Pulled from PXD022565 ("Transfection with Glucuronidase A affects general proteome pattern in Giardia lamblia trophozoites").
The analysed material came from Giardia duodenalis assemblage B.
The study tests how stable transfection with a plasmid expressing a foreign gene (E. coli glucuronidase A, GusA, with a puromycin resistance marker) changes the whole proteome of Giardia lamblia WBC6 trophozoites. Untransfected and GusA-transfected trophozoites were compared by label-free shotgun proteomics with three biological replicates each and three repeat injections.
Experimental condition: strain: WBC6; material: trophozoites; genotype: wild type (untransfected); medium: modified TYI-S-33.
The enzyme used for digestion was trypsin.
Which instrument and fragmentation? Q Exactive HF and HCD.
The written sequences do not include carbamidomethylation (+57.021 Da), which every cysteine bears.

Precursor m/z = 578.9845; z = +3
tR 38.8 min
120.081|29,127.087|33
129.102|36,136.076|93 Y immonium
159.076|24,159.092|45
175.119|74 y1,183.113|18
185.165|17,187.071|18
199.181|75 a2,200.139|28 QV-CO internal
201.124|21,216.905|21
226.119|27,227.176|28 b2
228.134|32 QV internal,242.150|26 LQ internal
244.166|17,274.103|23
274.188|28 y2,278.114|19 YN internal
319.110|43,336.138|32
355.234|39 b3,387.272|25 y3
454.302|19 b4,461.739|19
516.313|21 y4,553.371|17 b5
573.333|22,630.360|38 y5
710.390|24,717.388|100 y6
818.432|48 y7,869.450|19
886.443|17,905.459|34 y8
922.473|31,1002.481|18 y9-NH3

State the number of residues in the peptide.
15 residues.

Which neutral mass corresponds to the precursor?
First m/z − 1.00728, then × 3: 1733.932 Da.

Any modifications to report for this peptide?
No, none.

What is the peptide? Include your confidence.
#1 ILQVVYNSTSNELVR | very high, 99%

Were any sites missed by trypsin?
None were missed.

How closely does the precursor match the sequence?
The calculated value is m/z 578.9843, and the resulting error is +0.3 ppm.

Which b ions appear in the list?
b2, b3, b4 and b5.